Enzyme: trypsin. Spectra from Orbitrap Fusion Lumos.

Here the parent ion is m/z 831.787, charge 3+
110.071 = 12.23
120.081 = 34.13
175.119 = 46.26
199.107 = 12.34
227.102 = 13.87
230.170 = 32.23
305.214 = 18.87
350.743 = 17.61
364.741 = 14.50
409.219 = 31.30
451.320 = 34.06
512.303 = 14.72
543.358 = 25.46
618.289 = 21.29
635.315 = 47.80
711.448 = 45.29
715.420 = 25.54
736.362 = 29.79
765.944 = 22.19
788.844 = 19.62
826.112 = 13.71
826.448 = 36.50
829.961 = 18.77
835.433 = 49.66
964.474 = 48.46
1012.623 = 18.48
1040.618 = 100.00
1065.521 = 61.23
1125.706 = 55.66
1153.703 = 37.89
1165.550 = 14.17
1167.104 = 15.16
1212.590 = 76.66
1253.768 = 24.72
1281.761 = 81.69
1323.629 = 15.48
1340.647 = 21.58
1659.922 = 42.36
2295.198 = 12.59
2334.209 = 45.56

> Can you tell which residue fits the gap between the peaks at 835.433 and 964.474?
The observed gap, 129.041, agrees with the residue mass of glutamate (E), 129.043.

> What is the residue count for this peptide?
Its length is 19 residues.

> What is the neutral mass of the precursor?
Applying (m/z − 1.00728) × 3 yields 2492.339 Da.

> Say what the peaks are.
imm. F at 120.08; y1 at 175.12; int PT at 199.11; int PE at 227.10; whole tag at 305.21; b4++ at 364.74; y3 at 409.22; b7-NH3++ at 512.30; b2-NH3 at 543.36; y5-NH3 at 618.29; y5 at 635.32; b4-NH3 at 711.45; y6 at 736.36; prec-NH3+++ at 826.11; prec-NH3+++ iso1 at 826.45; b12++ at 829.96; y7 at 835.43; y8 at 964.47; a7 at 1012.62; b7 at 1040.62; y9 at 1065.52; a8 at 1125.71; b8 at 1153.70; y10 at 1212.59; a9 at 1253.77; b9 at 1281.76; y11-NH3 at 1323.63; y11 at 1340.65

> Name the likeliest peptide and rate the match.
1. (tmtpro)-RVPAPTNLQFTEVTPESFR (0.99)

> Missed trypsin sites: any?
The sequence shows 1: after R1.